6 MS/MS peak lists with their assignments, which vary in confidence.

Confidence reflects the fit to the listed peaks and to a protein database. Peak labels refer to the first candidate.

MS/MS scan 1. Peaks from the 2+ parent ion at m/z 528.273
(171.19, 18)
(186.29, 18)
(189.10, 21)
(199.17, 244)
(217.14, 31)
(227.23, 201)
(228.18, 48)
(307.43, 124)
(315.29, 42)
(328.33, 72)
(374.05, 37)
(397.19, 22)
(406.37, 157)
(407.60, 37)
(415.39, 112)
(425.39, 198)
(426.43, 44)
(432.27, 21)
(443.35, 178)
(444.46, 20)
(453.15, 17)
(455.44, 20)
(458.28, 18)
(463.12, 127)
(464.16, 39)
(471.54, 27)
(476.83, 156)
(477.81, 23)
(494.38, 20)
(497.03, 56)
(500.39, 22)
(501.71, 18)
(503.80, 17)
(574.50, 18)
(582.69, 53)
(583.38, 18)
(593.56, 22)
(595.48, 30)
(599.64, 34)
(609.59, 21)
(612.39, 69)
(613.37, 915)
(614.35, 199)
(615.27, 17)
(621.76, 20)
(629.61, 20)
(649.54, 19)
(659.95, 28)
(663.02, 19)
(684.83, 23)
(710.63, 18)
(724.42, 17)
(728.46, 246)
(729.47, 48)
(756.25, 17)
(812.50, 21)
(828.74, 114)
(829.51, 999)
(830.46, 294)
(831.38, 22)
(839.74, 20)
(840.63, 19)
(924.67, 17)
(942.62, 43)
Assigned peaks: {"829.51": "y7", "613.37": "y5", "830.46": "y7 isotope", "728.46": "y6", "199.17": "a2", "227.23": "b2", "614.35": "y5 isotope", "425.39": "b4-H2O", "443.35": "b4", "406.37": "y7-H2O++", "463.12": "y8-H2O++", "307.43": "y5++", "415.39": "y7++ or a4", "328.33": "b3", "729.47": "y6 isotope", "426.43": "b4-H2O isotope", "942.62": "y8", "315.29": "y2", "595.48": "y5-H2O", "812.50": "y7-NH3", "444.46": "b4 isotope"}
Sequences that fit:
1) LLTDPSNC[+57.0215]K[+8.0142] - very high
Bond coverage: 5 of 8
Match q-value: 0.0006
Stretches of unproven order: P5-N7, C8-K9

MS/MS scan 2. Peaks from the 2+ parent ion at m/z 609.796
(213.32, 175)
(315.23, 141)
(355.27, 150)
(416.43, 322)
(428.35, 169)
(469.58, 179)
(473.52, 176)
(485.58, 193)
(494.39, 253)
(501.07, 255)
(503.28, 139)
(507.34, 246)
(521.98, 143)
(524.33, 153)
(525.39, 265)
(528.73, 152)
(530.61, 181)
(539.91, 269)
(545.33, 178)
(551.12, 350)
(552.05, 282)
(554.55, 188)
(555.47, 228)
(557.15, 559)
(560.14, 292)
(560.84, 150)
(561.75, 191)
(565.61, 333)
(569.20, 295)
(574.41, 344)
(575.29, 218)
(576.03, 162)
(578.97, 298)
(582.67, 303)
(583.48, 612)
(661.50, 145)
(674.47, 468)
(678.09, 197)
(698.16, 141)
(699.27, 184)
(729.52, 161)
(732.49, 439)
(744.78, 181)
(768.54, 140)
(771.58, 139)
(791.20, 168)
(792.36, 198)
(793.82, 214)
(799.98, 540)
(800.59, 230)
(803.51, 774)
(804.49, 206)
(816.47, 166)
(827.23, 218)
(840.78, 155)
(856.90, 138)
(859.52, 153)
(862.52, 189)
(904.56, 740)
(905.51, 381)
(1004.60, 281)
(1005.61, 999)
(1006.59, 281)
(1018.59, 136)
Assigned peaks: {"1005.61": "y8", "803.51": "y6", "904.56": "y7", "674.47": "y5", "905.51": "y7 isotope", "416.43": "y3", "1006.59": "y8 isotope", "804.49": "y6 isotope", "545.33": "y4 or b5", "315.23": "b3"}
Sequences that fit:
1) VNTTEEENFK[+8.0142] - very high
Bond coverage: 5 of 9
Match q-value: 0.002
Stretches of unproven order: V1-N2, N8-K10

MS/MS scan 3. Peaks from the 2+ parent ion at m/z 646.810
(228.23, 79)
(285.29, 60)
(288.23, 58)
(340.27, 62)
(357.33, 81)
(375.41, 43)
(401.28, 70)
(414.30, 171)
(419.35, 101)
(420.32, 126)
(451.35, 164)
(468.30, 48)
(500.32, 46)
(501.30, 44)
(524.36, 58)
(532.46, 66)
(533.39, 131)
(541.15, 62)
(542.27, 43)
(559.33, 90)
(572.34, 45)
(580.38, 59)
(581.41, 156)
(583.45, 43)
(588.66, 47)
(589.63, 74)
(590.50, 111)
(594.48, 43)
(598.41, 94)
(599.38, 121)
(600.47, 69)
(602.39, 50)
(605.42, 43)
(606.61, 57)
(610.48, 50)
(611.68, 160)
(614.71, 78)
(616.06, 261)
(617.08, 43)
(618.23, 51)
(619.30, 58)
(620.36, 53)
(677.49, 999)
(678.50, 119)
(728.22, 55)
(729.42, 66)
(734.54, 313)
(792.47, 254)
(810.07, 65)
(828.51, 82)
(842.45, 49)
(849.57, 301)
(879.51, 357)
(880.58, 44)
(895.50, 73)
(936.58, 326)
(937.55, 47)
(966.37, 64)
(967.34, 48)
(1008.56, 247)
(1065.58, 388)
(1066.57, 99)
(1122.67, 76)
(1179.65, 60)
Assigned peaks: no assignments
Sequences that fit: unassigned

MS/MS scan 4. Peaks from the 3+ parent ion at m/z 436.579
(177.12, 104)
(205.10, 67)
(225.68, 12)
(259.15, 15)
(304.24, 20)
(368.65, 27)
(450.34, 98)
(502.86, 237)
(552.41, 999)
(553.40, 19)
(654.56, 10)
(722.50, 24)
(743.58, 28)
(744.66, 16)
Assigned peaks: {"552.41": "y10++", "502.86": "y9++", "177.12": "a2 or y3++", "450.34": "y4", "205.10": "b2", "368.65": "y10+++", "722.50": "b7", "304.24": "b3"}
Sequences that fit:
1) GFVEFAAK[+8.0142]PPAR[+10.0083] - high
Bond coverage: 4 of 11
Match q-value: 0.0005
Stretches of unproven order: G1-F2, E4-A7, P9-R12

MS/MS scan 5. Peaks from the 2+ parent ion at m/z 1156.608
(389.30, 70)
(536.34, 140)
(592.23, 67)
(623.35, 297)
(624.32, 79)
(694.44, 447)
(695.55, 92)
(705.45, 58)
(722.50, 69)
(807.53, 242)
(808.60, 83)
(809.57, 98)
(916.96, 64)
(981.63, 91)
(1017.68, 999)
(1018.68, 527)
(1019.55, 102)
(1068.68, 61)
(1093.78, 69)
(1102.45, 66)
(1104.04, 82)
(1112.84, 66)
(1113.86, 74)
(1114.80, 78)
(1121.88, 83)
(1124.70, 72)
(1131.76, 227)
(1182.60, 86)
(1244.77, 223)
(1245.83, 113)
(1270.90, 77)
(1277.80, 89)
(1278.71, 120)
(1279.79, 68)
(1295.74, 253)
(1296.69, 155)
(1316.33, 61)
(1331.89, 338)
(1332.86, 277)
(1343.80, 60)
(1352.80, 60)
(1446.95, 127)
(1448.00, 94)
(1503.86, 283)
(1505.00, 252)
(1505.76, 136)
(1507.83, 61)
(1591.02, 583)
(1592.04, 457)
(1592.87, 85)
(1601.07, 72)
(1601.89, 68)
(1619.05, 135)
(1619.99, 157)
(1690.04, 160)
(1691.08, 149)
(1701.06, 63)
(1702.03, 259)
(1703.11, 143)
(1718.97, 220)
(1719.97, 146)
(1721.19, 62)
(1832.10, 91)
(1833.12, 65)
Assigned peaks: {"1017.68": "y9", "1591.02": "y15", "1018.68": "y9 isotope", "1592.04": "y15 isotope", "694.44": "y6", "1331.89": "y12", "623.35": "y5", "1503.86": "y14", "1332.86": "y12 isotope", "1702.03": "y16-NH3", "1295.74": "b12", "1505.00": "y14 isotope", "807.53": "y7", "1131.76": "y10", "1244.77": "y11", "1718.97": "y16", "1690.04": "b16", "1619.99": "b15 isotope", "1296.69": "b12 isotope", "1691.08": "b16 isotope", "1719.97": "y16 isotope", "1703.11": "y16-NH3 isotope", "536.34": "y4", "1619.05": "b15", "1446.95": "y13", "1278.71": "b12-NH3", "1245.83": "y11 isotope", "809.57": "b7", "1448.00": "y13 isotope", "695.55": "y6 isotope", "981.63": "b9", "1832.10": "y17", "808.60": "y7 isotope", "624.32": "y5 isotope", "1114.80": "y10-NH3", "389.30": "y3", "722.50": "b6", "1279.79": "b12-NH3 isotope", "1833.12": "y17 isotope", "1701.06": "y16-H2O", "1068.68": "b10", "705.45": "b6-NH3"}
Sequences that fit:
1) LYGFLQSGDSLNPLLASFFSK[+8.0142] - very high
Bond coverage: 14 of 20
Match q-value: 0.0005
Stretches of unproven order: L1-F4, P13-L14, F19-K21

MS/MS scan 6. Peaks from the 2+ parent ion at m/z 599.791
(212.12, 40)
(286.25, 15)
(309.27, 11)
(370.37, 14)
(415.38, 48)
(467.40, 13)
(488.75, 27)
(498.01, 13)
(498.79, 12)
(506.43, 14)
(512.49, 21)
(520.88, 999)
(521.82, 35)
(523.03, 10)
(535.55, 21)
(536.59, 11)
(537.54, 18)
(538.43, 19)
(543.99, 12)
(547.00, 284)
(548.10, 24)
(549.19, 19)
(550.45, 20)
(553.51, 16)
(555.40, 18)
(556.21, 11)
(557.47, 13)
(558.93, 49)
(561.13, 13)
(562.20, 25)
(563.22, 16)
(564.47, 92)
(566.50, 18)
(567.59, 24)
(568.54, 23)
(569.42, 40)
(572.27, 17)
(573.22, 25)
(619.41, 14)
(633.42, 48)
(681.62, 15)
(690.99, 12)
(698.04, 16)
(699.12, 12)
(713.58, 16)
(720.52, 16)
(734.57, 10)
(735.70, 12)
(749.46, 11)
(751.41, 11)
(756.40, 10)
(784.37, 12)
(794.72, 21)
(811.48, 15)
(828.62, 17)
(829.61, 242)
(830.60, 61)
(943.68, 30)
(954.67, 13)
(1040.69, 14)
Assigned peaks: {"520.88": "y9++", "829.61": "y7", "564.47": "y10++", "830.60": "y7 isotope", "633.42": "y5", "415.38": "y3", "943.68": "y8", "562.20": "y4"}
Sequences that fit:
1) ASPNPVAM[+15.9949]ETR[+10.0083] - very high
Bond coverage: 7 of 10
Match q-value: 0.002
Stretches of unproven order: P5-V6, E9-R11

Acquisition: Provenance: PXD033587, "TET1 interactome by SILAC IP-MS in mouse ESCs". Origin (species): Mus musculus. Experimental condition: material: embryonic stem cells; silac mix: empty vector IP (light) vs Tet1 FLAG IP (heavy). Proteolysis was carried out with trypsin. Run on LTQ Orbitrap Velos, fragmented with CID. Low-resolution MS/MS; allow 0.5 m/z on fragment masses.